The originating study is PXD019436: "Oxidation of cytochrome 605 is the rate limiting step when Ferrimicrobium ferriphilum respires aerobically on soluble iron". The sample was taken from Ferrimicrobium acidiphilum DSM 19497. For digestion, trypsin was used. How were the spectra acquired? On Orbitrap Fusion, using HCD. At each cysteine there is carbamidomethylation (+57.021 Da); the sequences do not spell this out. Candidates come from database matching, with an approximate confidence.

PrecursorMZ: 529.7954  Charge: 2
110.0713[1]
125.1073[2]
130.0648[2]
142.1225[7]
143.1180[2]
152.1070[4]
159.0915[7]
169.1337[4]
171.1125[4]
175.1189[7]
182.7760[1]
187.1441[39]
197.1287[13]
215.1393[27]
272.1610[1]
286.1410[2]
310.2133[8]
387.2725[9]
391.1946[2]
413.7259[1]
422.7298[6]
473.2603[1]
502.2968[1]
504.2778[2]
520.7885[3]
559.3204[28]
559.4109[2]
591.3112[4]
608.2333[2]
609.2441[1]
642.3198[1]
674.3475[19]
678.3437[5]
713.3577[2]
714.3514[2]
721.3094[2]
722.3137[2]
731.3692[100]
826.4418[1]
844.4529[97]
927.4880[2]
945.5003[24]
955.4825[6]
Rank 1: LTLGDGDLVR - 99%
Mods: none; Calculated monoisotopic mass: 1057.5768 Da; Precursor mass error: -0.5 ppm; Cleavages seen: 8 of 9; From protein: Dimethyl sulfoxide reductase DmsA (dmsA, A0A0D8FXE4); Taxon: Ferrimicrobium acidiphilum; Order not shown by the fragments: L8-V9
Fragment assignments: LG-CO internal = 143.1180; LG internal = 171.1125; y1 = 175.1189; a2 = 187.1441; b2-H2O = 197.1287; b2 = 215.1393; TLG internal = 272.1610; LGD internal = 286.1410; b3-H2O = 310.2133; y3 = 387.2725; y8-H2O++ = 413.7259; y8++ = 422.7298; y4 = 502.2968; p-H2O++ = 520.7885; y5 = 559.3204; y6 = 674.3475; y7-H2O = 713.3577; y7 = 731.3692; y8-H2O = 826.4418; y8 = 844.4529; y9-H2O = 927.4880; y9 = 945.5003